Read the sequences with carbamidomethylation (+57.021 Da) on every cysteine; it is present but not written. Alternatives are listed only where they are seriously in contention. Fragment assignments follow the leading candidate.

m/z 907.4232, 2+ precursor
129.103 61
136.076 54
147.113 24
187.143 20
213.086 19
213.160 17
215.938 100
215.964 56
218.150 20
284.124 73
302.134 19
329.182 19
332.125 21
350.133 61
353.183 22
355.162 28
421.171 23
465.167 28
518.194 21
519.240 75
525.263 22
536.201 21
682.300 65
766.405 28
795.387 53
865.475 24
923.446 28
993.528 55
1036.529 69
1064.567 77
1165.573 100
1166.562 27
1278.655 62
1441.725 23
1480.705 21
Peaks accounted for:
147.113,y1 +K
218.150,y2 +A
519.240,y5 +GDE
682.300,y6 +Y
795.387,y7 +L
923.446,y8 +Q
1036.529,y9 +I
1165.573,y10 +E
1278.655,y11 +I
1480.705,y13 +SD
421.171,b4
536.201,b5 +D
129.103,y1-H2O
329.182,y3-H2O
332.125,DFS-H2O internal
350.133,DFS internal
136.076,imm Y
Peptide: ADFSDIEIQLYGDEAK (prob. 99%)
Modifications: none
Monoisotopic mass: 1812.8418 Da
Mass error: -5.5 ppm
Cleavages seen: 11 of 15
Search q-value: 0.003
Source protein: Phosphate acyltransferase (plsX, Q8DWL9)
Order taken from the database: A1-F3, G12-E14

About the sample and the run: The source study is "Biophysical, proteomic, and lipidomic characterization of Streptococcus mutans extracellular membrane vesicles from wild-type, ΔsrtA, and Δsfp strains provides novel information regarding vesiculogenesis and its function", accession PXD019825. The biological material was derived from Streptococcus mutans serotype C. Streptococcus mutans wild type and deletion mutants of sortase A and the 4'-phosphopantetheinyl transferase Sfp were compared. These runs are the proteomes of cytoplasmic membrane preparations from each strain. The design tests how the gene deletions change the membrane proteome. Sample details: material: cytoplasmic membrane; medium: Terleckyj defined medium; genotype: sfp deletion. Enzymatic digestion was performed using trypsin. Note that the instrument was Q Exactive HF.